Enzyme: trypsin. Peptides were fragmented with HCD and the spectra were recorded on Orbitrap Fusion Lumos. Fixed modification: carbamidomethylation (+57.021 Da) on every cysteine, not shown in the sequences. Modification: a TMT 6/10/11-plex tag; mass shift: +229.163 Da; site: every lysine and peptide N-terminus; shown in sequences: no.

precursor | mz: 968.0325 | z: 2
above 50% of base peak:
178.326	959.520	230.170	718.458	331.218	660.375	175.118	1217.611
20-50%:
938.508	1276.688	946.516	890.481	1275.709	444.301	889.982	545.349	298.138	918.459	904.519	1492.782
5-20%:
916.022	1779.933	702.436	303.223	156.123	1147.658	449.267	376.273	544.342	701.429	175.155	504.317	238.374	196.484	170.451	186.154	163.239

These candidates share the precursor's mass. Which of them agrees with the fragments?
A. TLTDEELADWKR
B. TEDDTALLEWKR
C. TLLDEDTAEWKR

A, i.e. TLTDEELADWKR. Matching b and y ions: 9 for A, 4 for B and 5 for C.

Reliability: confident, 99%
Ions assigned: {"y1": 175.118, "cleaved tag": 230.170, "a1": 303.223, "b1": 331.218, "b2": 444.301, "internal WK": 544.342, "b3": 545.349, "b4": 660.375, "y3-NH3": 701.429, "y3": 718.458, "y5": 904.519, "b6": 918.459, "parent-NH3 2+": 959.520, "b9": 1217.611}